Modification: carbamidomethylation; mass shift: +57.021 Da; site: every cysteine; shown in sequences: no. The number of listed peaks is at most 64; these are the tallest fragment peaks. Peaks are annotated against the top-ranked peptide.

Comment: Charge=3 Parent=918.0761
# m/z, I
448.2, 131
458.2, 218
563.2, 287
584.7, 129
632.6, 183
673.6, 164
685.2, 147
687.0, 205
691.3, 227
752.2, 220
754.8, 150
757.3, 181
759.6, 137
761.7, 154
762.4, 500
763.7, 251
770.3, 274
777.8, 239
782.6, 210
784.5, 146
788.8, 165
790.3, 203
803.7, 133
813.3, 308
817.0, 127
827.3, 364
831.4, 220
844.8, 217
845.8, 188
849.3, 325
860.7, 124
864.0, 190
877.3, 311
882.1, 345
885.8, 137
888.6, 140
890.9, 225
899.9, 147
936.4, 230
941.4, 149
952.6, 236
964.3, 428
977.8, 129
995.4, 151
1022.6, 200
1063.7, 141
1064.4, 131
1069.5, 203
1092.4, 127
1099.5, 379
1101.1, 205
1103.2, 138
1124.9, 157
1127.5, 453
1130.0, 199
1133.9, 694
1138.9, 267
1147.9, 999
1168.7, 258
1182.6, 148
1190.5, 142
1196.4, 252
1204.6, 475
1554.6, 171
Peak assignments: 448.2 y4 | 563.2 y5 +D | 691.3 y6 +Q | 762.4 y7 +A | 849.3 y8 +S | 936.4 y9 +S | 757.3 y13²⁺ | 1147.9 y20²⁺ | 1204.6 y21²⁺ +L | 458.2 b5 | 770.3 b8 +PTN | 1554.6 b14 | 777.8 b14²⁺ | 827.3 b15²⁺ +V | 952.6 b17²⁺ +YS | 899.9 b16-H2O²⁺ | 1022.6 b19-H2O²⁺ | 1099.5 y10 or y19²⁺
Candidates, best first:
1. STGVLPTNPEES(fo)WQVYSSAQDSEGR	unlikely
2. STGVLPTNPEESWQVYS(fo)SAQDSEGR	unlikely
3. STGVLPT(fo)NPEESWQVYSSAQDSEGR	unlikely
4. STGVLPTNPEESWQVYSS(fo)AQDSEGR	unlikely
Too few site-determining ions to place the modification firmly.

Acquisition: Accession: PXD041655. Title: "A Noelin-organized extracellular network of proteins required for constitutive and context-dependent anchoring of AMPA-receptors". Species listed for the study: Mus musculus and Rattus norvegicus. The proteins were cleaved with trypsin. The fragments were produced by CID. Expect fragment mass errors of up to 0.5 m/z.